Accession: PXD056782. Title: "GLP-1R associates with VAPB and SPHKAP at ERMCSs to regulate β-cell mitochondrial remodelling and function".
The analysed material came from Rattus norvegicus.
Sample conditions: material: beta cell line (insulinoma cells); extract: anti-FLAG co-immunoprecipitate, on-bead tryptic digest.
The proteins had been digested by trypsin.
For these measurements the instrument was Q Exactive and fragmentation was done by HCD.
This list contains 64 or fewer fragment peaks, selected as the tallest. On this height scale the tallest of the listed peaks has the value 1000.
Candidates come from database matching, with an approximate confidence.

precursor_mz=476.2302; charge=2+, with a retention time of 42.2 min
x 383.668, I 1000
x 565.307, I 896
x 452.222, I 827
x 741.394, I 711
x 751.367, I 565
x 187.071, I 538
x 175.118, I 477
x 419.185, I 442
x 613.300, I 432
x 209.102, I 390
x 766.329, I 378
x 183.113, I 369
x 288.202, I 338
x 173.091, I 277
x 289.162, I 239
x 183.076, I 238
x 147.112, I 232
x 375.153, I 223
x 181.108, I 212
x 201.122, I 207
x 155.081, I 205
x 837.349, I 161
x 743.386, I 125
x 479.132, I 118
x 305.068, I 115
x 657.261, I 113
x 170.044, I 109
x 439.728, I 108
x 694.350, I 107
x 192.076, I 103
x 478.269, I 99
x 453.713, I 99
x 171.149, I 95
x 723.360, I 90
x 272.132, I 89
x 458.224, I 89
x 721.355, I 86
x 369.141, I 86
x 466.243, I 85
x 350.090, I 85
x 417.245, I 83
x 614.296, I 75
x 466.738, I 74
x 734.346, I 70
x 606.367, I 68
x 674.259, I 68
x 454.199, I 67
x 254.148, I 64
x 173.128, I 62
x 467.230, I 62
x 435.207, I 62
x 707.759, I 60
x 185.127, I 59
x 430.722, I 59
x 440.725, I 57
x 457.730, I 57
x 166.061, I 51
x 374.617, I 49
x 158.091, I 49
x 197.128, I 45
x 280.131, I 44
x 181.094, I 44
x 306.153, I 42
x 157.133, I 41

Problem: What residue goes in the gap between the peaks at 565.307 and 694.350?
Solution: Gap: 129.043 | Match: glutamate (E) | Residue mass: 129.043

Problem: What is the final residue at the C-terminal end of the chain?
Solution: Arginine, written R.

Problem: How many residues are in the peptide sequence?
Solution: Length: 8 residues.

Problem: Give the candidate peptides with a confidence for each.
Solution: EAGELYNR (prob. 99%)

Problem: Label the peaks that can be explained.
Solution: [(158.091, "y1-NH3"), (173.091, "a2"), (175.118, "y1"), (183.076, "b2-H2O"), (272.132, "y2-NH3"), (289.162, "y2"), (369.141, "b4-H2O"), (452.222, "y3"), (565.307, "y4"), (694.350, "y5"), (734.346, "y6-NH3"), (751.367, "y6")]

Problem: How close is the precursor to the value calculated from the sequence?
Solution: Referenced to the computed m/z of 476.2302, the error is +0.1 ppm.

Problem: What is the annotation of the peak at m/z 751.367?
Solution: Ion y6 is the peak at m/z 751.367: the last 6 residues (GELYNR), charge 1+.

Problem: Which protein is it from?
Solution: Protein RRP5 homolog (Pdcd11, D3ZNI3), residues 1714 to 1721.